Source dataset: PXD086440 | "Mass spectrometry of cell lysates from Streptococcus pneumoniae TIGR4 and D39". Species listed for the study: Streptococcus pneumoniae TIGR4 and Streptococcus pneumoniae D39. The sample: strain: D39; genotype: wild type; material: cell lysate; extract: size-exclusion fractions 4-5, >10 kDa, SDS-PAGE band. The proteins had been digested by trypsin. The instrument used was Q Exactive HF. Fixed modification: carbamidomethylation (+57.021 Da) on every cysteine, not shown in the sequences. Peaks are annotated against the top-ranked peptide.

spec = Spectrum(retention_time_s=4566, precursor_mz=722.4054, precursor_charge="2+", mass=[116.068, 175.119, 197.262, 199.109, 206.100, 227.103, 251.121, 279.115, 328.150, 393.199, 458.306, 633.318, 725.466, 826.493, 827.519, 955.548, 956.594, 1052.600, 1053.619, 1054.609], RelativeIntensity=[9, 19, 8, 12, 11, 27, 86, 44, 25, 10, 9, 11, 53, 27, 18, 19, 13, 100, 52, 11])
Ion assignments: {"y1+ +R": 175.12, "y4+ +IVA": 458.31, "y7+ +PAV": 725.47, "y9+ +ET": 955.55, "y10+ +P": 1052.60, "b2+ +MF": 279.12, "a2+": 251.12, "internal TP": 199.11, "internal PE": 227.10, "internal PET": 328.15}
Interpretation: MFLPETPAVIVAR
Conf.: near certain, 99%
Calculated mass: 1442.7956 Da | Precursor error: +0.5 ppm | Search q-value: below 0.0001 | From protein: HPr kinase/phosphorylase (hprK, Q04JT7) | Position in protein: 78-90 | Neutral mass: 1442.796 Da | Residues the ladder does not order: M1-F2, E5-T6, P7-V9, I10-A12